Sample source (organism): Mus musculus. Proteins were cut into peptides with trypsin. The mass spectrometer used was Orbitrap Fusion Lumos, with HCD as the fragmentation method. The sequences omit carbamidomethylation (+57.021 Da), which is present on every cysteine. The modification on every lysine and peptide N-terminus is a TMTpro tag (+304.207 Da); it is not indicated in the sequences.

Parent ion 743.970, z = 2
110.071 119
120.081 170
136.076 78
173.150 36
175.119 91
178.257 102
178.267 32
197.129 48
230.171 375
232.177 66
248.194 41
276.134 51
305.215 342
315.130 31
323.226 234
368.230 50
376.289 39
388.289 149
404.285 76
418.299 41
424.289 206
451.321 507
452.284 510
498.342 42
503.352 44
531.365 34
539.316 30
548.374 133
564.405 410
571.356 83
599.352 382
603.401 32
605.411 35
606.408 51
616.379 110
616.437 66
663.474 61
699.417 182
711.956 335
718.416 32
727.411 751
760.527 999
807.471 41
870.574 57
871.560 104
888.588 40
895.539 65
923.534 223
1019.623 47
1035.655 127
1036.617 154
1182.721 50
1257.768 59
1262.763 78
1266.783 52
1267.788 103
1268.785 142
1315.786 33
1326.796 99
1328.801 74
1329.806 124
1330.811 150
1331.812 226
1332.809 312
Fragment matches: 451.321 is y1; 564.405 is y2; 663.474 is y3; 760.527 is y4; 888.588 is y5; 1035.655 is y6; 452.284 is b1; 599.352 is b2; 727.411 is b3; 923.534 is b5; 1036.617 is b6; 871.560 is y5-17; 424.289 is a1; 571.356 is a2; 699.417 is a3; 895.539 is a5; 197.129 is internal PV; 276.134 is internal FQ; 120.081 is F immonium; 305.215 is whole tag
Best hit: FFQPVLK
Estimated confidence: 0.99
Not ruled out: nothing close
Modifications: only the fixed ones; Elemental formula: C61[13C]14H117N11[15N]4O15; Calculated monoisotopic mass: 1485.9205 Da; Share of listed intensity explained: 57%; Protein: 2,4-dienoyl-CoA reductase [(3E)-enoyl-CoA-producing], mitochondrial (Decr1, Q9CQ62); Protein positions: 43-49; Neutral mass: 1485.925 Da